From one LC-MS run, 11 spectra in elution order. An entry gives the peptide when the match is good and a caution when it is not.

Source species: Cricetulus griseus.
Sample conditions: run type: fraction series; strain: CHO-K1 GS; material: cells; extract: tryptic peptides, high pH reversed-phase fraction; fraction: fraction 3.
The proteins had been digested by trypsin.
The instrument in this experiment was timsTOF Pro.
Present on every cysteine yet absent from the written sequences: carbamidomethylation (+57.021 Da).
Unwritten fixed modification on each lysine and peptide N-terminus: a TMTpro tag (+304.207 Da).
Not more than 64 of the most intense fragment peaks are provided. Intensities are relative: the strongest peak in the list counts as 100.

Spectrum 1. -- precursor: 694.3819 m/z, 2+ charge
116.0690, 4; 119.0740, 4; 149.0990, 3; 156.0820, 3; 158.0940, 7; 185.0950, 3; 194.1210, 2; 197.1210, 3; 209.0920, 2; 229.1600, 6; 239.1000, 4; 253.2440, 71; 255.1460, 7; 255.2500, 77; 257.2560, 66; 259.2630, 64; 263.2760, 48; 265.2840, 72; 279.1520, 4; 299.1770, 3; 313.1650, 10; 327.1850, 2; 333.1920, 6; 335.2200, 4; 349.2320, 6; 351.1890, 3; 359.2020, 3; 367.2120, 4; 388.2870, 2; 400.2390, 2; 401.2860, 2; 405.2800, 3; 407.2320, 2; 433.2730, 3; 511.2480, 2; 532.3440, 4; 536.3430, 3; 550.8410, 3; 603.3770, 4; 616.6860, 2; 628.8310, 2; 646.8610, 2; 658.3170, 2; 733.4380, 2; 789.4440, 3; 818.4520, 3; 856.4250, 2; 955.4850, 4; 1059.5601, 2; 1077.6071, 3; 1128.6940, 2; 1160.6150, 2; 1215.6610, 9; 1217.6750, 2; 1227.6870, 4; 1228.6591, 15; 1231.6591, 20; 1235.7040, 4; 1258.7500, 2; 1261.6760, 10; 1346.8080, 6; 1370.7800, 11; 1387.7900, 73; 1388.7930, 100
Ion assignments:
| m/z | ion |
|---|---|
| 255.1460 | y2-NH3 |
| 158.0940 | y1-NH3 |
| 603.3770 | b3 |
| 955.4850 | y9 |
| 532.3440 | b2 |
| 359.2020 | y3 |
| 433.2730 | b1 |
| 405.2800 | a1 |
| 856.4250 | y8 |
Interpretation: QVAQSNPSPR (very likely, 90%)
Modifications: only the fixed ones | Molecular formula: C52[13C]7H99N17[15N]2O19 | Intensity explained: 4% | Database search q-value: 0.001 | Measured neutral mass: 1386.749 Da

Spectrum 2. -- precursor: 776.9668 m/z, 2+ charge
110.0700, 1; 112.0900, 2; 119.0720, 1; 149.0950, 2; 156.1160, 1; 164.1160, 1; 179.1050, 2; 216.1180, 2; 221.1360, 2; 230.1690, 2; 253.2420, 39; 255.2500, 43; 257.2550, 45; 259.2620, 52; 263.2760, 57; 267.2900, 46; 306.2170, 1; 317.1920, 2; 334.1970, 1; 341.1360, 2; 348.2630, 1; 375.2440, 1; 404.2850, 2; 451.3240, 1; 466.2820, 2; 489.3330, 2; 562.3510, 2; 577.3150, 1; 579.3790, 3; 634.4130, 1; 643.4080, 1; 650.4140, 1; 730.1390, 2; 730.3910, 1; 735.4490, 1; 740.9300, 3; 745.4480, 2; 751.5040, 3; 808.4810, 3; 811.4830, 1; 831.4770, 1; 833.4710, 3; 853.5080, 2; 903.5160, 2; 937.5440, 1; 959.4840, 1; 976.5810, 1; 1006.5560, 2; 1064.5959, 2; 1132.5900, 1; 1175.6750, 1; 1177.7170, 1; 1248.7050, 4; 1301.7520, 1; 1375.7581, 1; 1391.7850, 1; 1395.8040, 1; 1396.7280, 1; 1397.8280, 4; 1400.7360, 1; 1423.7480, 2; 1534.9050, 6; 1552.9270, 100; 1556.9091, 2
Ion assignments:
| m/z | ion |
|---|---|
| 1552.9270 | precursor |
| 579.3790 | y2 |
| 808.4810 | y5 |
| 903.5160 | b6 |
| 562.3510 | y2-NH3 |
| 1064.5959 | y7 |
| 745.4480 | b4 |
| 489.3330 | b2 |
| 650.4140 | y3 |
Interpretation: AIQQSAAQK (very likely, 90%)
Modifications: only the fixed ones | Molecular formula: C55[13C]14H119N15[15N]4O20 | Intensity explained: 24% | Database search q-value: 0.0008 | Measured neutral mass: 1551.919 Da

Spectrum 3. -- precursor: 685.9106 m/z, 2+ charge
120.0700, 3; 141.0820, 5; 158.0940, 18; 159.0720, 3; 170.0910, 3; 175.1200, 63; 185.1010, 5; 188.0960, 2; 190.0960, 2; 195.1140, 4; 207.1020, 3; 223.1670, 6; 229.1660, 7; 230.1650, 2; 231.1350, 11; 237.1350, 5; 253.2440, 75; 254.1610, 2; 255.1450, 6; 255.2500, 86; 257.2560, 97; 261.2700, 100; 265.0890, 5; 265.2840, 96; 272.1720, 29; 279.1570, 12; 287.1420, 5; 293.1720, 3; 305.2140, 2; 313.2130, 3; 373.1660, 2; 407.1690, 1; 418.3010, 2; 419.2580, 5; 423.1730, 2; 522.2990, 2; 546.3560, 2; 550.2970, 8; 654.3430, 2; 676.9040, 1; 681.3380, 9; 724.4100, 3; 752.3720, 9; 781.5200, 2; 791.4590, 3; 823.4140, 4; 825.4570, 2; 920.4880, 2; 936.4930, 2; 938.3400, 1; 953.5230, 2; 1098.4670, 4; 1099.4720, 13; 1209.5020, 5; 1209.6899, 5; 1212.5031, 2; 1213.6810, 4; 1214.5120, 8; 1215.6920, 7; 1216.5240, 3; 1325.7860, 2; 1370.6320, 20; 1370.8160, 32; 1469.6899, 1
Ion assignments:
| m/z | ion |
|---|---|
| 1370.8160 | precursor |
| 724.4100 | y4 |
| 791.4590 | b5 |
| 825.4570 | y5 |
| 305.2140 | tag ion |
| 920.4880 | b6 |
| 936.4930 | y6-NH3 |
| 546.3560 | b2 |
| 953.5230 | y6 |
| 418.3010 | b1 |
| 676.9040 | precursor-H2O++ |
Interpretation: LQTGSEK (very likely, 90%)
Modifications: only the fixed ones | Molecular formula: C47[13C]14H105N11[15N]4O19 | Intensity explained: 6% | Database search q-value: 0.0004 | Measured neutral mass: 1369.807 Da
Probable co-eluting peptide: NMMAACDPR (2+), giving y1 175.1200, y2 272.1720, b2 550.2970, b3 681.3380, b4 752.3720, b5 823.4140, b7 1098.4670

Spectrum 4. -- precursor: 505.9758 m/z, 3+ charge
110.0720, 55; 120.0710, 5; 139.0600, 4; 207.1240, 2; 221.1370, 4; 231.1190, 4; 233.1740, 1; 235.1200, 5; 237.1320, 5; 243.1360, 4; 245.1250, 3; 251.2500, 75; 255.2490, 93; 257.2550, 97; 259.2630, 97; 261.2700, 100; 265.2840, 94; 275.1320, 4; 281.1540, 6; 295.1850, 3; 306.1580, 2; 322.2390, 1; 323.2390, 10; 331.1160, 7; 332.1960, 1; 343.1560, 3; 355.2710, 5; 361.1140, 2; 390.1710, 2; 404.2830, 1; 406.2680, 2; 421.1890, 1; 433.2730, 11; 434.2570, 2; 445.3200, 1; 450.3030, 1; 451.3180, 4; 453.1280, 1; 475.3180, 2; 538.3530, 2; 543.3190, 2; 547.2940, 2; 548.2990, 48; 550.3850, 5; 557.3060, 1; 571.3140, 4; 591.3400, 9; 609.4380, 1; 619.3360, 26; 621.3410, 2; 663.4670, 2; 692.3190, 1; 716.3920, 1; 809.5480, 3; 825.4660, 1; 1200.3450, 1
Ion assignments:
| m/z | ion |
|---|---|
| 110.0720 | imm H |
| 548.2990 | b2 |
| 619.3360 | b3 |
| 433.2730 | b1 |
| 591.3400 | a3 |
| 550.3850 | y2 |
| 451.3180 | y1 |
| 663.4670 | y3 |
| 716.3920 | b4 |
Interpretation: QDAPHLVK (near certain, 99%)
Modifications: only the fixed ones | Molecular formula: C56[13C]14H116N14[15N]4O18 | Intensity explained: 19% | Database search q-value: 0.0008 | Measured neutral mass: 1514.906 Da

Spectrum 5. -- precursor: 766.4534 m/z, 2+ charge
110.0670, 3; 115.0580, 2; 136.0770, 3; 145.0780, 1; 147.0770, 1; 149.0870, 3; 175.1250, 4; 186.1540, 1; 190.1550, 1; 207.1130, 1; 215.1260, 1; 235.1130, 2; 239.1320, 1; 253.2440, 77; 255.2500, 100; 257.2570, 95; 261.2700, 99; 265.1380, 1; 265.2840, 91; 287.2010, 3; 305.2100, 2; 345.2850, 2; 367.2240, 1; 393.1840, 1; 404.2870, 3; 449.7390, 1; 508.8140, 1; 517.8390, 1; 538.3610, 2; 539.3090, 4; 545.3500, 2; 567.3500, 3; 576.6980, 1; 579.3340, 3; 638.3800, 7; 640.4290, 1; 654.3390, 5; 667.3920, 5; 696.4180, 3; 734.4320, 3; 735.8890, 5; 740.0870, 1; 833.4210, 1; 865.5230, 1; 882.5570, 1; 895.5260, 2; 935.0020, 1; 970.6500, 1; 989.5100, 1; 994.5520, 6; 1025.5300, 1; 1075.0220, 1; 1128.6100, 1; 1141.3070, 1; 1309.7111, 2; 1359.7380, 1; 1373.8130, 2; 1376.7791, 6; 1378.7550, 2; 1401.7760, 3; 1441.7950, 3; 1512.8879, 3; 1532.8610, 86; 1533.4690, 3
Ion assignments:
| m/z | ion |
|---|---|
| 638.3800 | b3 |
| 994.5520 | b6 |
| 667.3920 | y3 |
| 567.3500 | b2 |
| 136.0770 | imm Y |
| 404.2870 | b1 |
| 538.3610 | y2 |
| 865.5230 | b5 |
| 1128.6100 | y7 |
Interpretation: VYAQVESK (very likely, 90%)
Modifications: only the fixed ones | Molecular formula: C57[13C]14H116N12[15N]4O20 | Intensity explained: 4% | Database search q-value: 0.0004 | Protein match: Large ribosomal subunit protein mL40 (Mrpl40, G3HEN4) | Taxon: Cricetulus griseus | Measured neutral mass: 1530.892 Da

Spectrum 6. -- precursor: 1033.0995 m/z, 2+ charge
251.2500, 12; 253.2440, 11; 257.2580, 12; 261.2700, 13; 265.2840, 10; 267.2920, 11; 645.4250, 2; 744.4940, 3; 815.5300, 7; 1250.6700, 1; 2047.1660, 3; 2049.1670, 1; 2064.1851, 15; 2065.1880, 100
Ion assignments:
| m/z | ion |
|---|---|
| 2065.1880 | precursor |
| 815.5300 | b5 |
| 744.4940 | b4 |
| 645.4250 | b3 |
| 1250.6700 | y11 |
Interpretation: QVLVAPGNAGTASSGK (toss-up, 60%)
Measured neutral mass: 2064.184 Da

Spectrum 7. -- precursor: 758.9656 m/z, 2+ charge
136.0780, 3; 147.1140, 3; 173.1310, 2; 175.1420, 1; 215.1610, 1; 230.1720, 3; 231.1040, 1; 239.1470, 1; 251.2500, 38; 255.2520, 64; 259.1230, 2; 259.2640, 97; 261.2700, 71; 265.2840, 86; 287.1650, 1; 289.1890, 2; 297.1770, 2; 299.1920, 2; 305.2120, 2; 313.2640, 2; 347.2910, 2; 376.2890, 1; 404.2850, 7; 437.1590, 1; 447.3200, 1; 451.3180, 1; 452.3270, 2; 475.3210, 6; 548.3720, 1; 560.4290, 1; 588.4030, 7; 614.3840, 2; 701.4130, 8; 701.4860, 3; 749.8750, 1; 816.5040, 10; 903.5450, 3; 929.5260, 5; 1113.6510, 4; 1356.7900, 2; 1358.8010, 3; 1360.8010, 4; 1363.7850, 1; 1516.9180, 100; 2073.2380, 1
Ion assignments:
| m/z | ion |
|---|---|
| 1516.9180 | precursor |
| 816.5040 | b5 |
| 701.4130 | y3 |
| 404.2850 | b1 |
| 588.4030 | b3 |
| 475.3210 | b2 |
| 929.5260 | y5 |
| 1113.6510 | y7 |
| 701.4860 | b4 |
| 136.0780 | imm Y |
| 903.5450 | b6 |
| 305.2120 | tag ion |
| 614.3840 | y2 |
| 451.3180 | y1 |
| 447.3200 | a2 |
| 376.2890 | a1 |
Interpretation: VAIIDSYK (very likely, 90%)
Modifications: only the fixed ones | Molecular formula: C58[13C]14H119N11[15N]4O19 | Intensity explained: 29% | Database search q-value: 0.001 | Measured neutral mass: 1515.917 Da

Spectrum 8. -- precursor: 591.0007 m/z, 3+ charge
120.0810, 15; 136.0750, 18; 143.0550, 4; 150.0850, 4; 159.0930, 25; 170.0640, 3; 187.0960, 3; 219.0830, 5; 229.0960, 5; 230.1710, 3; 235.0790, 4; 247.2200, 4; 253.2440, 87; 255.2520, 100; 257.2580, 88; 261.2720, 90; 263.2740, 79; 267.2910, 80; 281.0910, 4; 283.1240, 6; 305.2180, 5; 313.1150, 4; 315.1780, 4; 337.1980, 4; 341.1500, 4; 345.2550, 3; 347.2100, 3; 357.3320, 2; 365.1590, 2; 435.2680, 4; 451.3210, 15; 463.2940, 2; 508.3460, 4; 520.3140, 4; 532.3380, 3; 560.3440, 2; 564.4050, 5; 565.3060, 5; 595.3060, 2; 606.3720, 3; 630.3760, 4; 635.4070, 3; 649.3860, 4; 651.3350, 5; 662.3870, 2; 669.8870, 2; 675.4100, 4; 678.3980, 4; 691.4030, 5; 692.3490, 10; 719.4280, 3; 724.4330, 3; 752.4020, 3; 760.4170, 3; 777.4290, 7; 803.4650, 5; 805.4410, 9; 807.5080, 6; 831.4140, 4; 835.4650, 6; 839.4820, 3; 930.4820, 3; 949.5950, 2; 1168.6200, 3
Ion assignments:
| m/z | ion |
|---|---|
| 451.3210 | y1 |
| 692.3490 | b4 |
| 805.4410 | b5 |
| 835.4650 | y4-H2O |
| 564.4050 | y2 |
| 724.4330 | y3 |
Interpretation: DNTGILECIK (very likely, 90%)
Modifications: only the fixed ones | Molecular formula: C64[13C]14H133N15[15N]4O24S | Intensity explained: 6% | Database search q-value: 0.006 | Measured neutral mass: 1769.980 Da

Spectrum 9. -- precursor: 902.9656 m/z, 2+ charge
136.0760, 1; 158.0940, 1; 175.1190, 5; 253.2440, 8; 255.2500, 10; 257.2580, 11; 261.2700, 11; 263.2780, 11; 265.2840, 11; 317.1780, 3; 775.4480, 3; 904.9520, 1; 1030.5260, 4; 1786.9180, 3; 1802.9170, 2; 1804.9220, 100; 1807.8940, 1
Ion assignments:
| m/z | ion |
|---|---|
| 1804.9220 | precursor |
| 175.1190 | y1 |
| 136.0760 | imm Y |
| 158.0940 | y1-NH3 |
Interpretation: SSSSMVLGYWDIR (toss-up, 60%)
Measured neutral mass: 1803.917 Da

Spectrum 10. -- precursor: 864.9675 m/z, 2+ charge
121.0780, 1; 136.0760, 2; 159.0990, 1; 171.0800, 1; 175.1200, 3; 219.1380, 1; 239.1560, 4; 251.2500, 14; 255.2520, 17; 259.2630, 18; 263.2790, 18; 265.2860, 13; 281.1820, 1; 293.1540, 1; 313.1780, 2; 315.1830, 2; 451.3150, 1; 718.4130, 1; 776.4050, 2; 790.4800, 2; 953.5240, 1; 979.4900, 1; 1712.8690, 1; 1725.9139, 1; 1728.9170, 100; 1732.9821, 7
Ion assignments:
| m/z | ion |
|---|---|
| 1728.9170 | precursor |
| 175.1200 | y1 |
| 776.4050 | b4 |
| 136.0760 | imm Y |
| 953.5240 | y7 |
Interpretation: ELNDFINYLQR (toss-up, 60%)
Measured neutral mass: 1727.920 Da

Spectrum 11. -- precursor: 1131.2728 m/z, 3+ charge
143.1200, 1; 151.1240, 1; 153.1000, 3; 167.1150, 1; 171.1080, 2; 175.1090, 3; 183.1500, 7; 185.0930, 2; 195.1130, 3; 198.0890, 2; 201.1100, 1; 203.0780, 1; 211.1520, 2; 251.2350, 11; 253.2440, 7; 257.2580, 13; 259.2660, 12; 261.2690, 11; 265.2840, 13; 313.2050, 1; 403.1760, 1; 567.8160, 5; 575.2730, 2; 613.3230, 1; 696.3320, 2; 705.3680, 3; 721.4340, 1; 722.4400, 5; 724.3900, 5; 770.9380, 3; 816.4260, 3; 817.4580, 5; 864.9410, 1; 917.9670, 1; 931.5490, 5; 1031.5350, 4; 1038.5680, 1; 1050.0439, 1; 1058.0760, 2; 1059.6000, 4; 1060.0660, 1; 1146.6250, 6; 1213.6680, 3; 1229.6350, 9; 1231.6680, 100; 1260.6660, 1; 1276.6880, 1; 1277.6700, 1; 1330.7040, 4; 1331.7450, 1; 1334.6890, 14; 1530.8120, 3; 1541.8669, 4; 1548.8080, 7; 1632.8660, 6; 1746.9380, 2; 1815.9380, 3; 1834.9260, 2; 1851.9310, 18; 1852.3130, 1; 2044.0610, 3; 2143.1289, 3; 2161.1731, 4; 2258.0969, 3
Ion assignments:
| m/z | ion |
|---|---|
| 1231.6680 | y9 |
| 1851.9310 | b15 |
| 1334.6890 | b10 |
| 1548.8080 | b12 |
| 1632.8660 | b13-NH3 |
| 1146.6250 | b8 |
| 931.5490 | b6 |
| 722.4400 | y4 |
| 567.8160 | y8++ |
| 2161.1731 | b18 |
| 1059.6000 | b7 |
| 195.1130 | internal PP |
| 1213.6680 | y9-H2O |
| 770.9380 | y12++ |
| 2044.0610 | b17-H2O |
| 1530.8120 | b12-H2O |
| 705.3680 | b4 |
| 2143.1289 | b18-H2O |
| 185.0930 | internal SP |
| 1834.9260 | b15-NH3 |
| 1058.0760 | y18++ |
| 1277.6700 | b9 |
| 1260.6660 | b9-NH3 |
Interpretation: EAEALLQSMGLTTDSPIVPPPMSPSSK (very likely, 90%)
Modifications: only the fixed ones | Molecular formula: C136[13C]14H249N31[15N]4O48S2 | Intensity explained: 57% | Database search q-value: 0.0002 | Protein match: Cytoplasmic dynein 1 intermediate chain 2 (Dync1i2, A0A9J7G3H3) | Taxon: Cricetulus griseus | Measured neutral mass: 3390.797 Da